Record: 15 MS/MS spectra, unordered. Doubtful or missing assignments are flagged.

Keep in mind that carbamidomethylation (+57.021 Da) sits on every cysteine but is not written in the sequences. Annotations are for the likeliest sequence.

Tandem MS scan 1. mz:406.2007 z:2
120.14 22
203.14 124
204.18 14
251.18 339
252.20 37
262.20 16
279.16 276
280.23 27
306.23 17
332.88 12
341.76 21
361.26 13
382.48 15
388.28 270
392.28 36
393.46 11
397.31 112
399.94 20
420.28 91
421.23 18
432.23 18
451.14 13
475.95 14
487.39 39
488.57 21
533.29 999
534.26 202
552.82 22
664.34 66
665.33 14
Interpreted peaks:
m/z 341.76: y6^2+
m/z 664.34: y6-18
m/z 397.31: prec-18^2+
m/z 120.14: immonium F
Peptide: EFSSVSR, 0.50
Observed mass: 810.387 Da

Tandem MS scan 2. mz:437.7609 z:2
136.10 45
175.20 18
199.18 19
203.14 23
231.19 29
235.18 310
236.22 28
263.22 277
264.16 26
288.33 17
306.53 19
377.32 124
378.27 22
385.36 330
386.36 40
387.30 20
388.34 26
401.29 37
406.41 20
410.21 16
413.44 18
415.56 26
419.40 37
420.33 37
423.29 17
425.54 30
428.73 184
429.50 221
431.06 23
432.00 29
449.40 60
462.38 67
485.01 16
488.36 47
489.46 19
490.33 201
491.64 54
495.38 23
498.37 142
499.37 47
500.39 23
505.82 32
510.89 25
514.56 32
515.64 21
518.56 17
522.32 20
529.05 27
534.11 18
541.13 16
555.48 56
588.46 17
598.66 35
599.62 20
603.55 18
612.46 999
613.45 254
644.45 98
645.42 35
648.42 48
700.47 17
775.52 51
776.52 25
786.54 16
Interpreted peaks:
m/z 175.20: y1 +R
m/z 385.36: y3 +PI
m/z 498.37: y4 +L
m/z 612.46: y5 +N
m/z 775.52: y6 +Y
m/z 388.34: y6^2+
m/z 263.22: b2 +VY
m/z 377.32: b3 +N
m/z 490.33: b4 +L
m/z 700.47: b6 +PI
m/z 235.18: a2
m/z 462.38: a4
m/z 428.73: prec-18^2+
m/z 136.10: immonium Y
m/z 378.27: b3 13C
m/z 386.36: y3 13C
m/z 499.37: y4 13C
m/z 613.45: y5 13C
m/z 776.52: y6 13C
Peptide: VYNLPIR, 0.85
Bond coverage: 5 of 6; Observed mass: 873.507 Da; Order not fixed by the main ion series: P5-I6

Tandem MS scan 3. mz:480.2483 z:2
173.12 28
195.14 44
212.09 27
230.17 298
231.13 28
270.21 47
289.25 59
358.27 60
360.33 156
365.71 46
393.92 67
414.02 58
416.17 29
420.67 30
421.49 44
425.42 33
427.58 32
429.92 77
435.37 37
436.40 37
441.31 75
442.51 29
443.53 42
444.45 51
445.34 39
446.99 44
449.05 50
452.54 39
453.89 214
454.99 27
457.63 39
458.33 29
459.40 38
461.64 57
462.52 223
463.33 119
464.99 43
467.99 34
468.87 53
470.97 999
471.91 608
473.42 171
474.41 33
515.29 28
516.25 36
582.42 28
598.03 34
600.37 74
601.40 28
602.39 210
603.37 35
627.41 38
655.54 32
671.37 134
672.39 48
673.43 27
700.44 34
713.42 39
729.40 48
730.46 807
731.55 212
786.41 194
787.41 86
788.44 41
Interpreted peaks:
m/z 289.25: y2 +NR
m/z 360.33: y3 +A
m/z 473.42: y4 +L
m/z 602.39: y5 +E
m/z 730.46: y6 +Q
m/z 230.17: b2 +TQ
m/z 358.27: b3 +Q
m/z 600.37: b5 +EL
m/z 671.37: b6 +A
m/z 713.42: y6-17
m/z 212.09: b2-18
m/z 582.42: b5-18
m/z 470.97: prec-18^2+
m/z 474.41: y4 13C
m/z 601.40: b5 13C
m/z 603.37: y5 13C
m/z 672.39: b6 13C
m/z 731.55: y6 13C
Peptide: TQQELANR, 0.90
Bond coverage: 5 of 7; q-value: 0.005; Observed mass: 958.482 Da; Order not fixed by the main ion series: T1-Q2, N7-R8

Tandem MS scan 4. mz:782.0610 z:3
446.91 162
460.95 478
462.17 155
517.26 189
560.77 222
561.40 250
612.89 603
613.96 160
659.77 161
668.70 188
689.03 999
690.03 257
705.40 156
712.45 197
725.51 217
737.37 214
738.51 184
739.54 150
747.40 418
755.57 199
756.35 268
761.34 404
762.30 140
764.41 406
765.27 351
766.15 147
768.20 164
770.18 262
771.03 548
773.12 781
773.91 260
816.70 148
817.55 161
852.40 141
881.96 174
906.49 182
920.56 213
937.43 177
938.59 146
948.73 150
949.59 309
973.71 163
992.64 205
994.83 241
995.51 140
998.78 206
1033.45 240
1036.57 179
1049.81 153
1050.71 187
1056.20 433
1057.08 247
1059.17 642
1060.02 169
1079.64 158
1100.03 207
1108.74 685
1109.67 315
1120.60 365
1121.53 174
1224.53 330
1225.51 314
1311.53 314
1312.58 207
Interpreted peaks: none made
Peptide: none found
Observed mass: 2343.161 Da

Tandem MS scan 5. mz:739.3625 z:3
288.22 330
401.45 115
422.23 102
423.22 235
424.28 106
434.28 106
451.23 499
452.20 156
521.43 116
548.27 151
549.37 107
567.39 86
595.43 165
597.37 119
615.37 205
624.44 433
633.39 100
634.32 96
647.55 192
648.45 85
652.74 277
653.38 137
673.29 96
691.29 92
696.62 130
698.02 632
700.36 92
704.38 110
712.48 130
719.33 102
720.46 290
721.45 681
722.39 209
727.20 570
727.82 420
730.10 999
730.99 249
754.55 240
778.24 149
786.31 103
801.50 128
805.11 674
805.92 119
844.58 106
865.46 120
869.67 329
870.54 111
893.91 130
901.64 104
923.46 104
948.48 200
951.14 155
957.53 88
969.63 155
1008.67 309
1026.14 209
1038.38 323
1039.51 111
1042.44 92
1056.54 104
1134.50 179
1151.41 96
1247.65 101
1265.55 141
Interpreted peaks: none made
Peptide: no confident match
Observed mass: 2215.066 Da

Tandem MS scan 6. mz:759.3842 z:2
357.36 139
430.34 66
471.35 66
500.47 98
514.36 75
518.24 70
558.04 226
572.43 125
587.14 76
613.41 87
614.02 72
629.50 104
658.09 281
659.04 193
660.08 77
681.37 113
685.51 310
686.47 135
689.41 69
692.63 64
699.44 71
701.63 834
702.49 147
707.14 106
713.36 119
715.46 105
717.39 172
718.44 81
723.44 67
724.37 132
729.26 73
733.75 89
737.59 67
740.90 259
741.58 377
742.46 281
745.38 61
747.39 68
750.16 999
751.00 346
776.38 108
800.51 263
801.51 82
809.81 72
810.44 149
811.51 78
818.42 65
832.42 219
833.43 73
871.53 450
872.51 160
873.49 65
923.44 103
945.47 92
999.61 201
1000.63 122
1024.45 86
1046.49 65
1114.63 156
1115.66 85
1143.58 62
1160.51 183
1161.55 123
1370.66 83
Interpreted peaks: none made
Peptide: unassigned
Observed mass: 1516.754 Da

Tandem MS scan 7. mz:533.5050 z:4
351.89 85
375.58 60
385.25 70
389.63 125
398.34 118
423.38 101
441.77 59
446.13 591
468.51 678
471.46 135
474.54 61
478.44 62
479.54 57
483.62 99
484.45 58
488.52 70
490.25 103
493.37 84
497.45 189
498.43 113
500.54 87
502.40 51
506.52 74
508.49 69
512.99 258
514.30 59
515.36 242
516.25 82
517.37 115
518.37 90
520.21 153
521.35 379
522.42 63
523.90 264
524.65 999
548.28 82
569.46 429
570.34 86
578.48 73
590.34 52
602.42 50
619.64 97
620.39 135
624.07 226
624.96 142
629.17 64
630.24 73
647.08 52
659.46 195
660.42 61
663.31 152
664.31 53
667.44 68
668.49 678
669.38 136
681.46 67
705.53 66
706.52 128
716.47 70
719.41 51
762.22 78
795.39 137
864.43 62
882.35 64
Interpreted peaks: none made
Peptide: no reliable match
Observed mass: 2129.991 Da

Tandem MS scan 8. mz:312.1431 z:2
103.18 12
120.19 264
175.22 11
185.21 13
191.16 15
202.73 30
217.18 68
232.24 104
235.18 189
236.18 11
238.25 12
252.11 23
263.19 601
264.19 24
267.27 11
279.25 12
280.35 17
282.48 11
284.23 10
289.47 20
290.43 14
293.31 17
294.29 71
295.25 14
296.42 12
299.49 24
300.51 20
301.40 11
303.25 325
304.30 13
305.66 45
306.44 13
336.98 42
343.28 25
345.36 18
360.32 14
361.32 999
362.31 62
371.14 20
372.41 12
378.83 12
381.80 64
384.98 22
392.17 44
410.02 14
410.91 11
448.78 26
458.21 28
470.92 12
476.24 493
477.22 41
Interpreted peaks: none made
Peptide: no peptide assigned
Observed mass: 622.272 Da

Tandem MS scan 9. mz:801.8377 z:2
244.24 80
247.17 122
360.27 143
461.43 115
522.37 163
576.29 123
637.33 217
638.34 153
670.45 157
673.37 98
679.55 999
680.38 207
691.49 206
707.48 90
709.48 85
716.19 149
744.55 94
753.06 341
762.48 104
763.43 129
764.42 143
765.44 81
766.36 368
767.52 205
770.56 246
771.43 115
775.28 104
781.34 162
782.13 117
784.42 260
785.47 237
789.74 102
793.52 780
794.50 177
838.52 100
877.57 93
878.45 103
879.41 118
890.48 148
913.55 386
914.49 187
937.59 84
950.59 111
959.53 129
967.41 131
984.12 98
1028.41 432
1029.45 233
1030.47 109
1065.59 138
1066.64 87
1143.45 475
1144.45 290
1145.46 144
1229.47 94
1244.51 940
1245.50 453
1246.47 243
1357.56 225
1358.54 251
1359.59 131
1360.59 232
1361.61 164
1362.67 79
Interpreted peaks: none made
Peptide: no reliable match
Observed mass: 1601.661 Da

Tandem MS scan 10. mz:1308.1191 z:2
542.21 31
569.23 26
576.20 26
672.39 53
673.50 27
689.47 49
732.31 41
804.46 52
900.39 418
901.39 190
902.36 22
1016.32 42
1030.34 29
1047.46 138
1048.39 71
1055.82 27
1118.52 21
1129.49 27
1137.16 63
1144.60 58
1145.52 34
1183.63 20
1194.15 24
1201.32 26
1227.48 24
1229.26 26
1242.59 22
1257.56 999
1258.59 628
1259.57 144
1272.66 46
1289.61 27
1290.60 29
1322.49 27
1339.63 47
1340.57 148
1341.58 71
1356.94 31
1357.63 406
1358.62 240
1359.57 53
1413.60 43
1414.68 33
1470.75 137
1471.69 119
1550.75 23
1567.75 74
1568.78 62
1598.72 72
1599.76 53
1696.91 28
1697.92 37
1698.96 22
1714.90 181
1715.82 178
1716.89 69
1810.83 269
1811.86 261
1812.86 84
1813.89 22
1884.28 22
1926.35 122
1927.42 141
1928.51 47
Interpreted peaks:
m/z 569.23: y4
m/z 732.31: y5 +Y
m/z 900.39: y7 +PA
m/z 1047.46: y8 +F
m/z 1257.56: y10 +PL
m/z 1413.60: y12 +GV
m/z 1470.75: y13 +G
m/z 1598.72: y15 +GA
m/z 1810.83: y17 +PD
m/z 1137.16: y21^2+
m/z 576.20: b5
m/z 689.47: b6 +I
m/z 804.46: b7 +D
m/z 1016.32: b9 +PD
m/z 1144.60: b11 +GA
m/z 1357.63: b14 +GGV
m/z 1567.75: b16 +PL
m/z 1714.90: b17 +F
m/z 1030.34: y8-17
m/z 672.39: b6-17
m/z 1183.63: b12-18
m/z 1340.57: b14-17
m/z 1550.75: b16-17
m/z 1696.91: b17-18
m/z 1697.92: b17-17
m/z 673.50: b6-17 13C
m/z 1048.39: y8 13C
m/z 1145.52: b11 13C
m/z 1341.58: b14-17 13C
m/z 1358.62: b14 13C
m/z 1414.68: y12 13C
m/z 1471.69: y13 13C
m/z 1568.78: b16 13C
m/z 1599.76: y15 13C
m/z 1698.96: b17-17 13C
m/z 1715.82: b17 13C
Peptide: NNLYAIDPDGAGGVPLFPAYCDFK via the M+1 peak, 0.90
Bond coverage: 12 of 23; Observed mass: 2614.224 Da (M+1 peak); Order not fixed by the main ion series: N1-L3, Y4-A5, P8-D9, G10-A11, G13-V14, P15-L16, P18-A19, C21-K24

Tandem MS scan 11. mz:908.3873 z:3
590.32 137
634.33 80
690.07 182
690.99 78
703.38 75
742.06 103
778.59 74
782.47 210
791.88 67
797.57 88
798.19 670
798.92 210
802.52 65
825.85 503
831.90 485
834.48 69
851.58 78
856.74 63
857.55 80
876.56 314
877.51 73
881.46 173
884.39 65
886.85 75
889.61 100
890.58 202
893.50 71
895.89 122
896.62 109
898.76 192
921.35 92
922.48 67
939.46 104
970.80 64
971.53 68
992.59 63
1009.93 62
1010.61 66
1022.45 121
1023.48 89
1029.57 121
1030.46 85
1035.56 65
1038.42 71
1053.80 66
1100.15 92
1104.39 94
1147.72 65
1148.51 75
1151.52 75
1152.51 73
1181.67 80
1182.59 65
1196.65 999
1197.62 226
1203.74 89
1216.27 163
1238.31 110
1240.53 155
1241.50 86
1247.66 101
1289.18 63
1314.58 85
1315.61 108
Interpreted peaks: none made
Peptide: unassigned
Observed mass: 2722.140 Da

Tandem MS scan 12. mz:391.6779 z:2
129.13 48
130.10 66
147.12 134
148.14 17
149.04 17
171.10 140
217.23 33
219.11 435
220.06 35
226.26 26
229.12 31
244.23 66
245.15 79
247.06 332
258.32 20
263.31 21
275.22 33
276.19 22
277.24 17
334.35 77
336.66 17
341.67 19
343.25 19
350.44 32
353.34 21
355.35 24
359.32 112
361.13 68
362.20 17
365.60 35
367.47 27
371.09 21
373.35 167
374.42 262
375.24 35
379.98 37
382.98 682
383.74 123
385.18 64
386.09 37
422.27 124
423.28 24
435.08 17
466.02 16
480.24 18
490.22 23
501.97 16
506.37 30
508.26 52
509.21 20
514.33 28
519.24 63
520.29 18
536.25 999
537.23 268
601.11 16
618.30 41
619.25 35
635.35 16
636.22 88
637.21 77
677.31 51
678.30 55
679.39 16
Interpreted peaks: none made
Peptide: unidentified
Observed mass: 781.341 Da

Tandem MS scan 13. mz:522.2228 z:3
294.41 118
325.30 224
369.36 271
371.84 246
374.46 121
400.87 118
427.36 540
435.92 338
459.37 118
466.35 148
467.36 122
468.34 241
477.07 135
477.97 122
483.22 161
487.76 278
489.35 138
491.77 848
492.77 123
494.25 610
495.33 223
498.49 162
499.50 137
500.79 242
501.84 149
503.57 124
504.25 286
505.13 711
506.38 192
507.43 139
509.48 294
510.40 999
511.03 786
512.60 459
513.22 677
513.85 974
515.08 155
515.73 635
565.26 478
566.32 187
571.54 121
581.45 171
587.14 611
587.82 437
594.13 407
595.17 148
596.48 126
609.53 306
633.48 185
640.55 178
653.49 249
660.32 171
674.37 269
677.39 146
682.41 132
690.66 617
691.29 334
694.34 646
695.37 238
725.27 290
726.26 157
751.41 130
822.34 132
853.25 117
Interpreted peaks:
m/z 494.25: y4
m/z 565.26: y5 +A
m/z 694.34: y6 +E
m/z 822.34: y7 +Q
m/z 500.79: b8^2+
m/z 674.37: b11^2+ +AFE
m/z 609.53: b10^2+ or y10^2+
m/z 495.33: y4 13C
m/z 566.32: y5 13C
m/z 695.37: y6 13C
Peptide: EGCHQMQEAFEAK, 0.90
Bond coverage: 5 of 12; Observed mass: 1563.647 Da; Order not fixed by the main ion series: E1-M6, F10-E11, A12-K13

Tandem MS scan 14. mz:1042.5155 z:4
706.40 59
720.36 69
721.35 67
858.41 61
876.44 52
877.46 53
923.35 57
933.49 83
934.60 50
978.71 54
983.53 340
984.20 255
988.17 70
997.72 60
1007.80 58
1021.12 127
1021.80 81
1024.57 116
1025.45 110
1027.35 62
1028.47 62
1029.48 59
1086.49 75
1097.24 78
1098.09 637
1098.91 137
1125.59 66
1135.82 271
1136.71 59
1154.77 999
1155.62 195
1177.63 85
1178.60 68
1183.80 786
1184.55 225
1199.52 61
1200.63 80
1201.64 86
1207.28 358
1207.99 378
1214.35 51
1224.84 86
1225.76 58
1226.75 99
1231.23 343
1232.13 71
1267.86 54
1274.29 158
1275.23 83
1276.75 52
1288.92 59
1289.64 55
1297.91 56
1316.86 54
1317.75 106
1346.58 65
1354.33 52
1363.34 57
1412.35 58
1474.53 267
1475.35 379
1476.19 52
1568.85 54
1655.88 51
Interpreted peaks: none made
Peptide: not identified
Observed mass: 4166.033 Da

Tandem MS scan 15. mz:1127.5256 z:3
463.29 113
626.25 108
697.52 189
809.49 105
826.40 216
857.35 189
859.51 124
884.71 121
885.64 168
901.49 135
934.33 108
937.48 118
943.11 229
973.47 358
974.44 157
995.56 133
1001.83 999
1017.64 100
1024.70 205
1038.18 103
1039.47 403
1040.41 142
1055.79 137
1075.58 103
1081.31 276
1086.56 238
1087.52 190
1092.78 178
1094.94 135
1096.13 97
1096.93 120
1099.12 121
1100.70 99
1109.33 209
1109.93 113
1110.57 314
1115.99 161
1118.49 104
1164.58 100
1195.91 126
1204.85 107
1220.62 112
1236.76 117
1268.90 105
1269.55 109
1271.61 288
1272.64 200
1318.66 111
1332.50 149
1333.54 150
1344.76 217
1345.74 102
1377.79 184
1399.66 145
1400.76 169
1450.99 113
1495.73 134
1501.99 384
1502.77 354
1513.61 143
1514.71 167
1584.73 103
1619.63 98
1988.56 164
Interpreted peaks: none made
Peptide: unassigned
Observed mass: 3379.555 Da

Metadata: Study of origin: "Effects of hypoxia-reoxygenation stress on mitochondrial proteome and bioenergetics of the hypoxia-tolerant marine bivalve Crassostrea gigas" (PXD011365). Species of origin: Magallana gigas. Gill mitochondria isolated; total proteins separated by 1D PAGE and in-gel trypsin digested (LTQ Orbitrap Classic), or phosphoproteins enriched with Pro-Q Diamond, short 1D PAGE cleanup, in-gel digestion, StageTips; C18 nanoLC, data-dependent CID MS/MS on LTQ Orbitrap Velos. Digestion of the proteins employed trypsin. The fragment scans are low resolution (about ±0.5 m/z).